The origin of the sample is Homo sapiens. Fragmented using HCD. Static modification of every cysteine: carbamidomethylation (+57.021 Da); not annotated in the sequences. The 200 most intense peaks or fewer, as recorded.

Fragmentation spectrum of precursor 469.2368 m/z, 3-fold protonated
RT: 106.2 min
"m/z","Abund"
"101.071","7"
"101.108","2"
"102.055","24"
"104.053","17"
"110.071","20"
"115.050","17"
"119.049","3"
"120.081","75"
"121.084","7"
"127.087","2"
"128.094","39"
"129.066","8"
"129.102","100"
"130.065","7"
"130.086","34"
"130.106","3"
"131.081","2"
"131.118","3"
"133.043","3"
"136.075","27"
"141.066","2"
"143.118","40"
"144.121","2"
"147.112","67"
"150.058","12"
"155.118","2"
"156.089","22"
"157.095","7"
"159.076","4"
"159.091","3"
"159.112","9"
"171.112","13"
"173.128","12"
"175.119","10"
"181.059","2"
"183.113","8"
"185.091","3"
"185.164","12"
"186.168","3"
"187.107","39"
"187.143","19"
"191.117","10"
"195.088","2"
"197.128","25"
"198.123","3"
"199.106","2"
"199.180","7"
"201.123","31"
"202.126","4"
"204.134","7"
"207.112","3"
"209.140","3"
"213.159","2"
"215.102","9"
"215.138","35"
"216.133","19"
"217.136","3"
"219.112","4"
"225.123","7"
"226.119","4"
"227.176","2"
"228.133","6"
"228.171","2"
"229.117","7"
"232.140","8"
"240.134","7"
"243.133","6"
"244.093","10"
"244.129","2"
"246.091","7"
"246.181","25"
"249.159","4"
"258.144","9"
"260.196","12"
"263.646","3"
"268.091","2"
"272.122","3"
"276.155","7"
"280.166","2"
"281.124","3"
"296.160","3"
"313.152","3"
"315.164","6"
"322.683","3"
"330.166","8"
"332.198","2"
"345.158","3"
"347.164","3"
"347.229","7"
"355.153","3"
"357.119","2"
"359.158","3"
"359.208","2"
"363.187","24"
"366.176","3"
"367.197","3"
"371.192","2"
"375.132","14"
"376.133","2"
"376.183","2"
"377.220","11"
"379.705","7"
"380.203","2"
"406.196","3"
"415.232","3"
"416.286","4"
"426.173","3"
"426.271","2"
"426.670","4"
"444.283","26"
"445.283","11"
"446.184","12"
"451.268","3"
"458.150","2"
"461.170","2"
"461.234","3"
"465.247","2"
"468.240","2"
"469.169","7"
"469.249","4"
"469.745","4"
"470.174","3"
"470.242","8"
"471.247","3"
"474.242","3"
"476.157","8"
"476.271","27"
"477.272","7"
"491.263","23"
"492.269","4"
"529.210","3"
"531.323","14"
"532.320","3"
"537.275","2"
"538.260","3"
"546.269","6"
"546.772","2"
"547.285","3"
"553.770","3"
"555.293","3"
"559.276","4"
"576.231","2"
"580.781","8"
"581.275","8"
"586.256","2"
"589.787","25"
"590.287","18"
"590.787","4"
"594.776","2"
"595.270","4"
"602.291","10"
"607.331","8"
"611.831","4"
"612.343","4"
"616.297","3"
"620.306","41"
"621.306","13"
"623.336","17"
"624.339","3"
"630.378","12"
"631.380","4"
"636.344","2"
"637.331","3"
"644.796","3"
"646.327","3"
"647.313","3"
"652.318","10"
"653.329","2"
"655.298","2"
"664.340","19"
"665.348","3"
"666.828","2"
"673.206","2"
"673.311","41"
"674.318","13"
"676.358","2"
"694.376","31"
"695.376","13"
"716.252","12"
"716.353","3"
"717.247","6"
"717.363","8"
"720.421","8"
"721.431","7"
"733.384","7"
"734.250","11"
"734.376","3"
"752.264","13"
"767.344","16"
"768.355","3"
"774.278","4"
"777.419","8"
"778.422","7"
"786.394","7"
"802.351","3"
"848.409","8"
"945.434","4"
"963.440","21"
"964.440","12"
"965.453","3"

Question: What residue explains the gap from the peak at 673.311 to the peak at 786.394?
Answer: Observed difference: 113.083. Matching residue: leucine or isoleucine (L/I). Residue mass: 113.084.

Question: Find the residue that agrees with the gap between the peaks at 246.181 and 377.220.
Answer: It works out to 131.039, which fits methionine (M) (residue mass 131.040).

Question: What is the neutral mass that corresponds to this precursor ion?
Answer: 1404.689 Da, from (m/z − 1.00728) × 3.

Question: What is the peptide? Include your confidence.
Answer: GGLSKDDIENMVK, near certain

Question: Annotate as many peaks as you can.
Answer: immonium K (101.108) | immonium E (102.055) | immonium M (104.053) | b2+ (115.050) | y1-H2O+ (129.102) | y1-NH3+ (130.086) | y1-H2O+ 13C (130.106) | y1+ (147.112) | b3+ (228.133) | y2-H2O+ (228.171) | int GLS-H2O (240.134) | y2+ (246.181) | int GLS (258.144) | b4+ (315.164) | int NMV (345.158) | int ENM-H2O (357.119) | y3-H2O+ (359.208) | y6++ (367.197) | int ENM (375.132) | int ENM 13C (376.133) | y3+ (377.220) | int SKDD (446.184) | y4-NH3+ (474.242) | y4+ (491.263) | y4+ 13C (492.269) | y9++ (546.269) | y9++ 13C (546.772) | y10-H2O++ (580.781) | y10-NH3++ (581.275) | y10++ (589.787) | y10++ 13C (590.287) | y10++ 13C2 (590.787) | y5-H2O+ (602.291) | y5+ (620.306) | y5+ 13C (621.306) | y11-H2O++ (637.331) | y11++ (646.327) | b7-H2O+ (655.298) | b7+ (673.311) | b7+ 13C (674.318) | y6-NH3+ (716.353) | y6+ (733.384) | b8+ (786.394) | y7+ (848.409) | y8-H2O+ (945.434) | y8+ (963.440) | y8+ 13C (964.440)

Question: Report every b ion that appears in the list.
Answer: b2, b3, b4, b7 and b8.

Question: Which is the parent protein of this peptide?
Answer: Stress-70 protein, mitochondrial (HSPA9, P38646), residues 551 to 563.

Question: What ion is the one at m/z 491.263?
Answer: You are looking at y4+ at m/z 491.263, which corresponds to the last 4 residues (NMVK), charge 1+.

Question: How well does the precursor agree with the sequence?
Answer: Compared with the calculated m/z (469.2379), the error amounts to -2.4 ppm.